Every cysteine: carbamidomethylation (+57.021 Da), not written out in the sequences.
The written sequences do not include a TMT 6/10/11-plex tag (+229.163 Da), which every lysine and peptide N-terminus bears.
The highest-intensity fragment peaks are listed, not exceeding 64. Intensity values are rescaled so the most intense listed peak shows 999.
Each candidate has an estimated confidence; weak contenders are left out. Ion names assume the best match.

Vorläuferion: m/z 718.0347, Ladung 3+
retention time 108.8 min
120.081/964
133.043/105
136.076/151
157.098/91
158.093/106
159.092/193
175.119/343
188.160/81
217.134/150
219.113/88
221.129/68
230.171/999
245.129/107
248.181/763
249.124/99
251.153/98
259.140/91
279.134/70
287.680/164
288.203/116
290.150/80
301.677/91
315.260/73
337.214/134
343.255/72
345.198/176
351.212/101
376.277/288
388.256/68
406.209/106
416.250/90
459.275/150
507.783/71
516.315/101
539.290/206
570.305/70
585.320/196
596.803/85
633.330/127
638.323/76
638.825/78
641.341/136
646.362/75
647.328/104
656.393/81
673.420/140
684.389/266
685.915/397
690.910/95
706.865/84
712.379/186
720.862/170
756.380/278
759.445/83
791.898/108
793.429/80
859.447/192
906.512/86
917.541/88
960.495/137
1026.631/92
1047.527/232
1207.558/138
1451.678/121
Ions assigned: 175.119 y1; 570.305 y4; 641.341 y5; 712.379 y6; 859.447 y7; 960.495 y8; 1047.527 y9; 1207.558 y10; 1451.678 y12; 345.198 b1; 251.153 b2++; 301.677 b3++; 351.212 b4++; 596.803 b8++; 647.328 b9++; 720.862 b10++; 756.380 b11++; 791.898 b12++; 158.093 y1-NH3; 259.140 y2-NH3; 406.209 y3-NH3; 585.320 b3-NH3; 684.389 b4-NH3; 638.323 b9-H2O++; 217.134 int(PF-CO); 219.113 int(FA); 221.129 int(TF-CO); 245.129 int(PF); 249.124 int(TF); 290.150 int(FAA); 120.081 Imm-F; 133.043 Imm-C(cam); 230.171 whole tag; 638.825 b9-H2O++ 13C
Candidates, best first:
1. DRTVPFCSTFAAFFTR [confident]
Mods: only the fixed ones
Chemical formula: C96[13C]4H147N24[15N]O26S
Precursor error: +2.2 ppm
Share of listed intensity explained: 60%
Backbone bonds with an ion: 12 of 15
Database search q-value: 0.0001
Protein match: Transketolase (Tkt, P40142)
Location: 380-395
Order not fixed by the main ion series: P5-F6, F13-T15

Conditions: The analysed material came from Mus musculus. For digestion, trypsin was used. Instrument: Orbitrap Fusion Lumos.